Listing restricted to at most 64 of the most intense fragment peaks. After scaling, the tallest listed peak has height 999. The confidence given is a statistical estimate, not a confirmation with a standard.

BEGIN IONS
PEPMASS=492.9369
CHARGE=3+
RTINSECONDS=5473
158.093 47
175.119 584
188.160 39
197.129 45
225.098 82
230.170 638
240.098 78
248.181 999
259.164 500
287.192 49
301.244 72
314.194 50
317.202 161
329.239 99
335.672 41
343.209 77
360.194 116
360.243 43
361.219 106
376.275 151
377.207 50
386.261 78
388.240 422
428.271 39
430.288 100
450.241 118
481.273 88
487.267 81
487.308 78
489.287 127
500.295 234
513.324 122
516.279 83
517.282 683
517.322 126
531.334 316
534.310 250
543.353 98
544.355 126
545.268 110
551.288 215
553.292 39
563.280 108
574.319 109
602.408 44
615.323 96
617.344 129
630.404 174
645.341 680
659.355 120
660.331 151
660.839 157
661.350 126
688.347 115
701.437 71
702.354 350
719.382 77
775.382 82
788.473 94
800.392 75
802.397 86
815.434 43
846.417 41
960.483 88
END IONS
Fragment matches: 175.12 is y1 | 430.29 is y3 | 517.32 is y4 | 259.16 is y4^2 | 719.38 is y6 | 360.19 is y6^2 | 317.20 is b1 | 388.24 is b2 | 517.28 is b3 | 645.34 is b4 | 960.48 is b7 | 158.09 is y1-NH3 | 314.19 is y2-NH3 | 500.30 is y4-NH3 | 615.32 is y5-NH3 | 702.35 is y6-NH3 | 815.43 is y7-NH3 | 360.24 is a2 | 489.29 is a3 | 617.34 is a4 | 487.27 is prec-NH3^3 | 343.21 is internal SVR | 230.17 is cleaved tag
Suggested sequence: [TMT6plex]-SAEQISDSVRR
Estimated confidence: very strong
PTMs: a TMT 6/10/11-plex tag on the N-terminus; Chemical formula: C57[13C]4H106N19[15N]O22; Theoretical neutral mass: 1475.7895 Da; Matched intensity: 52%; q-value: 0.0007; Taxon: Homo sapiens; Neutral mass: 1475.789 Da

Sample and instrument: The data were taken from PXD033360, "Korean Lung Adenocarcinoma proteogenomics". The sample analysed here came from Homo sapiens. Proteolytic enzyme: trypsin. The measurements used Q Exactive as the mass spectrometer and HCD for fragmentation.